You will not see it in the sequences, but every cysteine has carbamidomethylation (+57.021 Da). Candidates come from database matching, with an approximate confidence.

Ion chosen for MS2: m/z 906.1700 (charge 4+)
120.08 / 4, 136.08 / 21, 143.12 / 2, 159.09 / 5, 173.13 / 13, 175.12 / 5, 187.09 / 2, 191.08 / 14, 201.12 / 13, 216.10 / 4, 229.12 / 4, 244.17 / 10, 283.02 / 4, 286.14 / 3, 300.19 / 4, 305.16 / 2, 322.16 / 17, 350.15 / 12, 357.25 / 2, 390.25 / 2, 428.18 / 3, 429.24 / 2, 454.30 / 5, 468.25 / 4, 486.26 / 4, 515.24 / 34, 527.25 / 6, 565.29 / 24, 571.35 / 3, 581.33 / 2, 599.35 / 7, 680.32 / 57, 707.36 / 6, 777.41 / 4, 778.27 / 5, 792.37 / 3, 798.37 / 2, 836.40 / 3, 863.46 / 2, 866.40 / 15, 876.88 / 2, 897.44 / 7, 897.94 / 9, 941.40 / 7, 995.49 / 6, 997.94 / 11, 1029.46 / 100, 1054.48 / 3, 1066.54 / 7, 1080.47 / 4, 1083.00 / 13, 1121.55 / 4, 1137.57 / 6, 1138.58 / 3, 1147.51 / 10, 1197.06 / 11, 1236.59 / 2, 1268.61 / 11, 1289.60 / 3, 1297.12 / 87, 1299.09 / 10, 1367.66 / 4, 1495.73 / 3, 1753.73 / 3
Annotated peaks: 175.12 = y1, 286.14 = int TSP, 300.19 = int SIV, 390.25 = y3, 429.24 = int SIVE, 798.37 = y21^3+, 863.46 = y8, 876.88 = y15^2+, 941.40 = y16^2+, 997.94 = y17^2+, 1054.48 = y18^2+, 1083.00 = y19^2+, 1121.55 = y10, 1147.51 = y20^2+, 1197.06 = y21^2+, 1236.59 = y11, 1297.12 = y23^2+
Possible identities:
1) [+43.0058]-EGITSPEGSKSIVEGIIEEEEEDEEGSESISKR (prob. 0.90)
PTMs: carbamylation on the N-terminus
Formula: C148H241N39O66
Calculated monoisotopic mass: 3620.6701 Da
Mass error: -5.3 ppm
Matched intensity: 25%
Backbone bonds with an ion: 13 of 32

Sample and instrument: The biological material was derived from Homo sapiens. Fragmentation: HCD.